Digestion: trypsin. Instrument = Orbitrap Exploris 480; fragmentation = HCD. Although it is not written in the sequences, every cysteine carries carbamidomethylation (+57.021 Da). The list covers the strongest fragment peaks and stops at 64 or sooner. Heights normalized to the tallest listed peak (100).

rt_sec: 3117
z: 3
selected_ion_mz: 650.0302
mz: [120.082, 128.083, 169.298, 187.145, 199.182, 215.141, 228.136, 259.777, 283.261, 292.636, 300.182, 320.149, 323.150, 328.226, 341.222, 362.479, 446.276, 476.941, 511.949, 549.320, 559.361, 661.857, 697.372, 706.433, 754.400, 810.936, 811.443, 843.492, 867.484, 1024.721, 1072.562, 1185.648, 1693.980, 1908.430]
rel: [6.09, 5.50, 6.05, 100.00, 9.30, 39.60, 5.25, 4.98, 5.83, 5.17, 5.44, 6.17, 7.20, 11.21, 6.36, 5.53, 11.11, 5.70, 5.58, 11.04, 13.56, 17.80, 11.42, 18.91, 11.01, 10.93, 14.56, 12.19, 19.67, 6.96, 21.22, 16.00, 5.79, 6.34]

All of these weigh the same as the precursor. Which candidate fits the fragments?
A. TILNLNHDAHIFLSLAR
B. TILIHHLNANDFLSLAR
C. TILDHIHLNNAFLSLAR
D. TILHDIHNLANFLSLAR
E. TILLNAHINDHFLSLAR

Choice E, TILLNAHINDHFLSLAR. Ion matches (b and y): 8 for A, 8 for B, 7 for C, 7 for D and 13 for E.

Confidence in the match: 0.99
Ion assignments: 120.082 (immonium F) | 187.145 (a2) | 215.141 (b2) | 228.136 (internal-LN) | 323.150 (internal-NAH) | 328.226 (b3) | 341.222 (internal-LLN) | 446.276 (y4) | 559.361 (y5) | 661.857 (y11++) | 697.372 (y12++) | 706.433 (y6) | 754.400 (y13++) | 810.936 (y14++) | 811.443 (y14++ 13C) | 843.492 (y7) | 867.484 (y15++) | 1072.562 (y9) | 1185.648 (y10)